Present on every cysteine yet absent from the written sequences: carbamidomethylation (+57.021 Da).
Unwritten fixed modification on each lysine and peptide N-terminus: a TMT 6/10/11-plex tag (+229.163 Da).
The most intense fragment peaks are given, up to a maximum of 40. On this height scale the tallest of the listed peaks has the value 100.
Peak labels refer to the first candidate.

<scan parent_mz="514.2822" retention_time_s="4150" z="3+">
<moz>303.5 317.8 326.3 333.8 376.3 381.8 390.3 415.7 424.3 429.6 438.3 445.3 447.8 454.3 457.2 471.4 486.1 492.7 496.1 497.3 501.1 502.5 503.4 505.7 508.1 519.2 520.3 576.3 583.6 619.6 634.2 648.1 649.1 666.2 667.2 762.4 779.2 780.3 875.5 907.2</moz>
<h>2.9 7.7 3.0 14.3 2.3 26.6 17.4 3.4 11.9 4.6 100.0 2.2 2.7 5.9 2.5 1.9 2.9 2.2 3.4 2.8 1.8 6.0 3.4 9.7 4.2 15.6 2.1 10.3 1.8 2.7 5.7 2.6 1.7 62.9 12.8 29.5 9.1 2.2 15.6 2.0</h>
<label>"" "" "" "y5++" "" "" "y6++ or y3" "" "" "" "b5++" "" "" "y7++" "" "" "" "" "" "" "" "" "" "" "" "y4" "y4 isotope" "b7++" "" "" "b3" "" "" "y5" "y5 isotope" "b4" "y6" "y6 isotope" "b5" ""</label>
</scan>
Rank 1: YLQQIFESQR (confidence 99%)
Modifications: only the fixed ones
Theoretical neutral mass: 1539.8248 Da
Mass error: -0.0 ppm
Backbone bonds with an ion: 5 of 9
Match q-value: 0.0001
Species: Mus musculus
Precursor neutral mass: 1539.825 Da

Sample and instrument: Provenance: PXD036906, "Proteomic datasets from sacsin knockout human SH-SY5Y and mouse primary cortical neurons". Organism: Mus musculus. Digestion: trypsin. Fragmentation type: CID. Fragment m/z values are accurate only to about 0.5.